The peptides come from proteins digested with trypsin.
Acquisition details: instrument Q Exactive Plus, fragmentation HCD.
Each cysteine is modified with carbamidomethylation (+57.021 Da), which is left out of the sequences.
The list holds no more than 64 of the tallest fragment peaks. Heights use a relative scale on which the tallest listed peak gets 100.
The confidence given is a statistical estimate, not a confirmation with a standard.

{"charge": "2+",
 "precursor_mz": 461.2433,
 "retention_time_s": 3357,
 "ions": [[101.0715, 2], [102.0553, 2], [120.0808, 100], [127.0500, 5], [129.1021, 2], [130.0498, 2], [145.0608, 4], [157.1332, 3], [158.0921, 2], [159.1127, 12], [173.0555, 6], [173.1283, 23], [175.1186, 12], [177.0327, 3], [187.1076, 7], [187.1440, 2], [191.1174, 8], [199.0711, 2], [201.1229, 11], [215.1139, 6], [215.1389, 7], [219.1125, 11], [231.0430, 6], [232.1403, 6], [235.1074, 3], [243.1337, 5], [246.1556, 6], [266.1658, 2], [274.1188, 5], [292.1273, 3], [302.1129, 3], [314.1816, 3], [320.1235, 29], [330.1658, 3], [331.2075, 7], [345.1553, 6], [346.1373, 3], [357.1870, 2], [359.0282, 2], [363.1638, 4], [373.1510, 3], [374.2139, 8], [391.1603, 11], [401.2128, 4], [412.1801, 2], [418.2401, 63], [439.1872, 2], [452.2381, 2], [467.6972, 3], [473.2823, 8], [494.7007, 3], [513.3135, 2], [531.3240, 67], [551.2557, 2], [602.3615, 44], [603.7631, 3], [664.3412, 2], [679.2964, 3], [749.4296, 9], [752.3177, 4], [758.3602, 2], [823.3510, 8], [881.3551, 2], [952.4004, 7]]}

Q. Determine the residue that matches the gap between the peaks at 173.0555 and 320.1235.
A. A residue mass of 147.0684, that of phenylalanine (F), matches the observed gap of 147.0680.

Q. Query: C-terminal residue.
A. R, that is, arginine.

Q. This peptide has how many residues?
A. 9 residues.

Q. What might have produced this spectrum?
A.
1. GDFAISVGR: high, 99%

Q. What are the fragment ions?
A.
  120.0808 immonium F
  145.0608 a2
  158.0921 y1-NH3
  159.1127 internal SV-CO
  173.0555 b2
  173.1283 internal IS-CO
  175.1186 y1
  187.1076 internal SV
  191.1174 internal FA-CO
  201.1229 internal IS
  215.1139 y2-NH3
  219.1125 internal FA
  232.1403 y2
  266.1658 y5^2
  292.1273 a3
  302.1129 b3-H2O
  314.1816 y3-NH3
  320.1235 b3
  331.2075 y3
  363.1638 a4
  373.1510 b4-H2O
  391.1603 b4
  401.2128 y4-NH3
  418.2401 y4
  452.2381 p-H2O^2
  513.3135 y5-H2O
  531.3240 y5
  602.3615 y6
  749.4296 y7

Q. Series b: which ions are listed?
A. b2, b3 and b4.